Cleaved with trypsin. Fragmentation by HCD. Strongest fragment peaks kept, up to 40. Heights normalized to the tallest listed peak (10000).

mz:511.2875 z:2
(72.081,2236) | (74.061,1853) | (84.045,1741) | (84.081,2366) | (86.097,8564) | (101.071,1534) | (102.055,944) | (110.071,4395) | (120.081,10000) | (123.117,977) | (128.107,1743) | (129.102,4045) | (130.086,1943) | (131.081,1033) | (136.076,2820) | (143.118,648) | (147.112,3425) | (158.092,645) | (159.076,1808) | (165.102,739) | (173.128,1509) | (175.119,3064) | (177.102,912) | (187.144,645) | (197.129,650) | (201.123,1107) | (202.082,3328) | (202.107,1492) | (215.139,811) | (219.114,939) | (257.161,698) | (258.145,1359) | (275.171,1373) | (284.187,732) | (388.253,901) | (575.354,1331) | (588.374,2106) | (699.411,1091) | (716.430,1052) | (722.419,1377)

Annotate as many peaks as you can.
74.061 (a1) | 84.045 (imm(Q-NH3)) | 84.081 (imm(K-NH3)) | 86.097 (imm(L/I)) | 101.071 (imm(Q)) | 120.081 (imm(F)) | 129.102 (y1-H2O) | 130.086 (y1-NH3) | 131.081 (a2) | 147.112 (y1) | 159.076 (b2) | 173.128 (int(SL-CO)) | 201.123 (int(SL)) | 257.161 (y2-H2O) | 258.145 (y2-NH3) | 275.171 (y2) | 388.253 (y3) | 588.374 (y5) | 716.430 (y6)

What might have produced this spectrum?
TGFQSLIQK
Match probability: 99%
Competing matches: n/a

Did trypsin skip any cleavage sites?
No missed sites.